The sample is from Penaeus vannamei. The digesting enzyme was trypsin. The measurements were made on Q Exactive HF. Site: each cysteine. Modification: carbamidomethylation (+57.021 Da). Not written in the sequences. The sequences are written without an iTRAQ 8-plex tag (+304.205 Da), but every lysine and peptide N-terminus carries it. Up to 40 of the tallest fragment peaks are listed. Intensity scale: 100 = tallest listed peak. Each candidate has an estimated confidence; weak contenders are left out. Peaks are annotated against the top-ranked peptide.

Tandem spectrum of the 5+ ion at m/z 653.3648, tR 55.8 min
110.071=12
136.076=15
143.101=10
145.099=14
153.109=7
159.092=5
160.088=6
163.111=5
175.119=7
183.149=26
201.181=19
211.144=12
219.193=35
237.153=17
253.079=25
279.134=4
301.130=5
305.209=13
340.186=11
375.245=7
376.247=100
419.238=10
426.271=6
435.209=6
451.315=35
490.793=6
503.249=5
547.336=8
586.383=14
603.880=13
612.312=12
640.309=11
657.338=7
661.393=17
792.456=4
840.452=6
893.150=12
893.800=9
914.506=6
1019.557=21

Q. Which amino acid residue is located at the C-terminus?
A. R (arginine).

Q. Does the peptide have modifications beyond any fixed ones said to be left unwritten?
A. None to report.

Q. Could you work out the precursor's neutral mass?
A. 3261.788 Da, from (m/z − 1.00728) × 5.

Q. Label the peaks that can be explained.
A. y(1) +R (175.119), y(3) +PF (419.238), y(4) 2+ +K (426.271), y(5) 2+ +E (490.793), y(6) 2+ +L (547.336), y(7) 2+ +L (603.880), y(8) 2+ +D (661.393), y(10) 2+ +YV (792.456), y(12) 2+ +ED (914.506), y(14) 2+ +PL (1019.557), y(19) 3+ (893.150), b(1) +A (376.247), b(3) +PL (586.383), b(12) 2+ (840.452), int. PL-CO (183.149), int. PL (211.144), int. YH (301.130), int. PLE (340.186), int. PLEY (503.249), int. PLEYH (640.309), Imm-H (110.071), Imm-Y (136.076)

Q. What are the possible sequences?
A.
1. APLPLEYHPLEDYVDLLEKPFR | 99%

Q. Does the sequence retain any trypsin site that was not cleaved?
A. The peptide contains none.

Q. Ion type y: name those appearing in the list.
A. y1, y3, y4, y5, y6, y7, y8, y10, y12, y14 and y19.

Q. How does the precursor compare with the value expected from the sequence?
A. Calculation gives m/z 653.3653, hence an error of -0.7 ppm.